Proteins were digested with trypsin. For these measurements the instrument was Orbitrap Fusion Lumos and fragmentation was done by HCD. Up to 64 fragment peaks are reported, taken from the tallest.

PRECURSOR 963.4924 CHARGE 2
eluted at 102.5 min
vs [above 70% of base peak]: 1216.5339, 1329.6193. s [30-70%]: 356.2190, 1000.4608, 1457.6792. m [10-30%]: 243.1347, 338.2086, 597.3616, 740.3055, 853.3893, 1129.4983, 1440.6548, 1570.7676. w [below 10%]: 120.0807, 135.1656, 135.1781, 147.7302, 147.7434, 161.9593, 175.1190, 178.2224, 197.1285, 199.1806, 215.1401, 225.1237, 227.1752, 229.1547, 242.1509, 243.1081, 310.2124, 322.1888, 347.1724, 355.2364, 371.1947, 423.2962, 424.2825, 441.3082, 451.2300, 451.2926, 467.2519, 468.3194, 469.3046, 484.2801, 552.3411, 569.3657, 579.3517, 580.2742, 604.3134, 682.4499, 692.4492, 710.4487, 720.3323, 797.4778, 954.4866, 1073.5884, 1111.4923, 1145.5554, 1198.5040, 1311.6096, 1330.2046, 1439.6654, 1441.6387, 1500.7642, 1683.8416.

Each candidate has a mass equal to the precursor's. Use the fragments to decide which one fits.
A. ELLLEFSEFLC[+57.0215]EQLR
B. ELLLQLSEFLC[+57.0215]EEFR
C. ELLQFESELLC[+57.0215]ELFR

The answer is ELLLQLSEFLC[+57.0215]EEFR, option B. How many b and y ions match? 7 for A, 20 for B and 7 for C.

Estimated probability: 0.99
Peak identities: 120.0807 is imm F; 175.1190 is y(1); 199.1806 is int LL-28; 215.1401 is a(2); 225.1237 is b(2)-18; 227.1752 is int LL; 242.1509 is int LQ; 243.1347 is b(2); 322.1888 is y(2); 338.2086 is b(3)-18; 355.2364 is int LLQ; 356.2190 is b(3); 441.3082 is a(4); 451.2300 is y(3); 451.2926 is b(4)-18; 468.3194 is int LLLQ; 469.3046 is b(4); 569.3657 is a(5); 579.3517 is b(5)-18; 580.2742 is y(4); 597.3616 is b(5); 682.4499 is a(6); 710.4487 is b(6); 720.3323 is y(11)-18^2+; 740.3055 is y(5); 797.4778 is b(7); 853.3893 is y(6); 954.4866 is precursor-18^2+; 1000.4608 is y(7); 1073.5884 is b(9); 1111.4923 is y(8)-18; 1129.4983 is y(8); 1216.5339 is y(9); 1311.6096 is y(10)-18; 1329.6193 is y(10); 1439.6654 is y(11)-18; 1440.6548 is y(11)-17; 1457.6792 is y(11); 1570.7676 is y(12); 1683.8416 is y(13)